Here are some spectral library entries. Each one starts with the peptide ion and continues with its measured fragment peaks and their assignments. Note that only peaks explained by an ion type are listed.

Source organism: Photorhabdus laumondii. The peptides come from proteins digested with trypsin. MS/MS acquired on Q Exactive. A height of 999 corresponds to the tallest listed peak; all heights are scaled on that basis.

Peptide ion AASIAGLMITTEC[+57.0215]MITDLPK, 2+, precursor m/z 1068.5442
1308.619,999 (y(11));
1552.745,731 (y(13));
1421.703,671 (y(12));
244.166,512 (y(2));
573.324,403 (y(5));
1722.852,398 (y(15));
1207.571,378 (y(10));
325.187,357 (b(4)-H2O);
230.114,315 (b(3));
566.330,293 (b(7)-H2O);
453.245,279 (b(6)-H2O);
977.480,255 (y(8));
697.370,248 (b(8)-H2O);
1794.889,236 (y(16) M+1);
343.198,221 (b(4));
212.103,216 (b(3)-H2O);
1106.522,215 (y(9));
1793.890,193 (y(16));
715.382,192 (b(8));
357.250,179 (y(3));
471.256,175 (b(6));
242.150,147 (IAG internal);
315.203,145 (a(4));
472.275,144 (y(4));
1665.827,136 (y(14));
396.222,124 (b(5)-H2O);
686.409,117 (y(6));
373.191,106 (AGLM internal);
817.451,101 (y(7));
272.161,95 (ASI internal);
254.150,94 (ASI-H2O internal);
414.230,84 (b(5));
226.155,83 (y(2)-H2O);
386.244,81 (a(5));
443.260,77 (a(6));
302.154,74 (GLM internal);
147.113,70 (y(1));
810.457,69 (b(9)-H2O)
Conf.: confident

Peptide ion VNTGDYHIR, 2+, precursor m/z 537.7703
86.097,999 (imm(L/I));
861.422,722 (y(7));
214.119,600 (b(2));
528.766,535 (parent-H2O++);
760.374,514 (y(6));
110.072,464 (imm(H));
588.326,391 (y(4));
175.119,390 (y(1));
88.040,346 (imm(D));
479.726,328 (y(8)-NH3++);
136.076,325 (imm(Y));
479.231,302 (y(8)-H2O++);
975.465,269 (y(8));
197.092,268 (b(2)-NH3);
422.209,241 (y(7)-H2O++);
87.056,223 (imm(N));
431.215,206 (y(7)++);
288.203,184 (y(2));
488.236,182 (y(8)++);
186.124,175 (a(2));
703.354,160 (y(5));
425.263,150 (y(3));
216.098,135 (NT internal)
Conf.: confident

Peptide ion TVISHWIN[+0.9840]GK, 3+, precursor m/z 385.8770
173.129,999 (a(2));
86.097,566 (imm(L/I));
204.135,368 (y(2));
129.103,188 (y(1)-H2O);
618.325,162 (y(5));
378.196,161 (y(6)++);
201.124,159 (b(2));
421.712,159 (y(7)++);
110.072,155 (imm(H));
225.098,127 (SH internal);
84.082,123 (imm(K-NH3));
186.124,110 (y(2)-H2O);
319.162,99 (y(3));
842.417,98 (y(7));
338.182,84 (ISH internal);
185.165,83 (VI-CO internal);
478.254,82 (y(8)++);
147.113,79 (y(1));
755.383,60 (y(6));
552.257,59 (HWIN[+0.9840] internal);
432.245,57 (y(4));
130.087,57 (y(1)-NH3);
411.178,56 (SHW internal);
320.171,54 (ISH-H2O internal);
524.262,49 (ISHW internal);
324.146,48 (HW internal);
159.092,42 (imm(W));
412.705,23 (y(7)-H2O++);
296.150,23 (HW-CO internal);
197.104,20 (SH-CO internal);
301.151,19 (y(5)-NH3++);
187.108,18 (y(2)-NH3);
213.160,17 (VI internal);
415.198,14 (WIN[+0.9840] internal)
Conf.: confident

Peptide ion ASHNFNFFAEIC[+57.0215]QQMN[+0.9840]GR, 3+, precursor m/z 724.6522
894.357,999 (y(7));
232.141,961 (y(2));
818.358,559 (b(7));
347.168,461 (y(3));
1165.508,444 (b(10));
734.326,434 (y(6));
1007.440,355 (y(8));
478.208,346 (y(4));
606.267,314 (y(5));
965.427,237 (b(8));
1036.465,230 (b(9));
671.289,209 (b(6));
1207.522,198 (y(10));
1136.483,192 (y(9));
877.330,157 (y(7)-NH3);
201.087,150 (AE internal);
717.299,138 (y(6)-NH3);
289.097,129 (C[+57.0215]Q internal);
447.681,127 (y(7)++);
557.247,114 (b(5));
410.180,113 (b(4));
175.119,103 (y(1));
801.334,91 (b(7)-NH3);
589.241,86 (y(5)-NH3);
409.683,86 (b(7)++);
439.170,84 (y(7)-NH3++);
518.736,83 (b(9)++);
1278.594,81 (b(11));
790.361,78 (a(7));
948.401,76 (b(8)-NH3);
483.217,75 (b(8)++);
219.113,75 (FA internal);
417.155,73 (C[+57.0215]QQ internal);
1019.441,69 (b(9)-NH3);
510.224,65 (b(9)-NH3++);
474.706,59 (b(8)-NH3++);
583.259,58 (b(10)++);
937.431,54 (a(8));
800.343,52 (b(7)-H2O);
1148.486,51 (b(10)-NH3);
274.122,49 (IC[+57.0215] internal)
Conf.: confident

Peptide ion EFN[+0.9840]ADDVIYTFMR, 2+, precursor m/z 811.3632
830.425,999 (y(6));
717.340,918 (y(5));
249.124,706 (a(2));
1159.548,578 (y(9));
374.135,560 (b(3)-H2O);
1345.615,495 (y(11));
1044.521,474 (y(8));
259.108,406 (b(2)-H2O);
929.495,370 (y(7));
554.277,343 (y(4));
1230.587,332 (y(10));
120.081,322 (imm(F));
306.160,286 (y(2));
445.172,243 (b(4)-H2O);
175.120,234 (y(1));
302.099,209 (N[+0.9840]AD internal);
675.227,205 (b(6)-H2O);
453.229,199 (y(3));
187.072,144 (N[+0.9840]A internal);
417.126,143 (N[+0.9840]ADD internal);
560.199,136 (b(5)-H2O);
277.119,130 (b(2));
392.146,121 (b(3));
136.076,105 (imm(Y));
159.077,71 (N[+0.9840]A-CO internal);
263.103,70 (FN[+0.9840] internal);
213.160,66 (VI internal);
774.294,54 (b(7)-H2O);
185.165,53 (VI-CO internal);
693.238,53 (b(6));
289.135,45 (y(2)-NH3);
401.168,40 (ADDV internal);
792.305,39 (b(7));
700.315,37 (y(5)-NH3);
330.131,36 (DDV internal);
449.166,35 (FN[+0.9840]AD internal);
436.201,35 (y(3)-NH3)
Conf.: confident

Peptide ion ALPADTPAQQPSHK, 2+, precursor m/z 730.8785
638.819,999 (y(12)++);
892.464,768 (y(8));
284.124,388 (PAD internal);
385.172,327 (PADT internal);
629.813,250 (y(12)-H2O++);
169.097,241 (PA internal);
157.134,228 (a(2));
129.102,225 (y(1)-H2O);
1108.535,220 (y(10));
993.508,211 (b(10));
1276.632,179 (y(12));
141.102,163 (PA-CO internal);
110.072,149 (imm(H));
1179.580,143 (y(11));
722.367,97 (parent-NH3++);
721.876,93 (parent-H2O++);
185.128,90 (b(2));
147.113,81 (y(1));
446.737,78 (y(8)++);
284.172,64 (y(2));
795.409,59 (y(7));
497.259,55 (y(9)++);
695.358,53 (y(13)++);
579.292,47 (y(5)-NH3);
596.320,47 (y(5));
554.773,30 (y(10)++);
590.291,28 (y(11)++);
545.767,28 (y(10)-H2O++);
874.455,27 (y(8)-H2O);
130.086,25 (y(1)-NH3);
450.246,24 (y(4)-H2O);
578.303,24 (y(5)-H2O);
282.180,22 (b(3))
Conf.: confident